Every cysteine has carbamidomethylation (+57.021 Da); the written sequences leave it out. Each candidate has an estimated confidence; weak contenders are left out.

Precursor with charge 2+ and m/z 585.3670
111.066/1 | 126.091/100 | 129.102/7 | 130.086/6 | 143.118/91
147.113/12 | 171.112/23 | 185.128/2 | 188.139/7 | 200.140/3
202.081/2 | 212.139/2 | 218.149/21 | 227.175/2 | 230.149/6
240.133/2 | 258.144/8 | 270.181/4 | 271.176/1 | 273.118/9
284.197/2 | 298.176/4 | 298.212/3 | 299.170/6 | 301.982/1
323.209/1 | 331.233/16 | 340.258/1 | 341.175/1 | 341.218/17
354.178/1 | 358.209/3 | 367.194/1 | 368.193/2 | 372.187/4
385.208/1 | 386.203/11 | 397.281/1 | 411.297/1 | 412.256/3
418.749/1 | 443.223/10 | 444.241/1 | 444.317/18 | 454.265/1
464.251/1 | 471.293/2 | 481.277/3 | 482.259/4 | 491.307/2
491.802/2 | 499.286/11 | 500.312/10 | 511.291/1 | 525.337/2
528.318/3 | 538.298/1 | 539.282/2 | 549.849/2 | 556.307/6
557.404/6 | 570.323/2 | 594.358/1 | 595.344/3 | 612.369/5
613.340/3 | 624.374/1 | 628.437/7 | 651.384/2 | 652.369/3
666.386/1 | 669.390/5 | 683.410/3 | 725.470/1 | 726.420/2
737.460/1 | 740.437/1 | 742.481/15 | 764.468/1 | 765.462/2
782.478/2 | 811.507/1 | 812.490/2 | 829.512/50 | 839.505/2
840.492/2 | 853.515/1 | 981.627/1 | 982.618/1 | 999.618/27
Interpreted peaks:
y1 +K	147.113
y2 +A	218.149
y3 +L	331.233
y4 +L	444.317
y5 +I	557.404
y6 +A	628.437
y7 +N	742.481
y8 +S	829.512
y9 +K(+42.01)	999.618
y9^2+	500.312
y10^2+ +V	549.849
b2 +AV	171.112
b3 +K(+42.01)	341.218
b7	726.420
y1-H2O	129.102
y1-NH3	130.086
y2-H2O	200.140
y8-H2O	811.507
y8-NH3	812.490
y9-H2O^2+	491.307
y9-NH3^2+	491.802
b3-H2O	323.209
a2	143.118
internal AI	185.128
internal SN	202.081
internal IL	227.175
internal K(+42.01)S-CO	230.149
internal K(+42.01)S-H2O	240.133
internal K(+42.01)S	258.144
internal VK(+42.01)	270.181
internal SNA	273.118
internal AIL	298.212
internal NAI	299.170
internal ILL	340.258
internal K(+42.01)SN-H2O	354.178
internal K(+42.01)SN	372.187
internal SNAI	386.203
internal AILL	411.297
internal NAIL	412.256
internal K(+42.01)SNA	443.223
K(ac)-NH3 immonium	126.091
Matches:
1) AVK(+42.01)SNAILLAK (prob. 99%)
Modifications: acetylation on K3 | Formula: C53H96N14O15 | Precursor mass error: +1.3 ppm | Matched intensity: 82% | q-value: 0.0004 | Taxon: Streptomyces coelicolor

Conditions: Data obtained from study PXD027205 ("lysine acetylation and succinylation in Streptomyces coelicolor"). The origin of the sample is Streptomyces coelicolor. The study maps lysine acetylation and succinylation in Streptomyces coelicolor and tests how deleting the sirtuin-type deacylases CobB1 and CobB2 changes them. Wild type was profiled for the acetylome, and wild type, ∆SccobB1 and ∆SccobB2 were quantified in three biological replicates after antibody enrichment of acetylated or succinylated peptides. Experimental condition: strain: M145; material: mycelium cells; medium: TSB with 50 mM glucose; time: log phase, 2 days. Cleavage enzyme: trypsin. The spectra come from Q Exactive HF-X, and fragmentation was by HCD.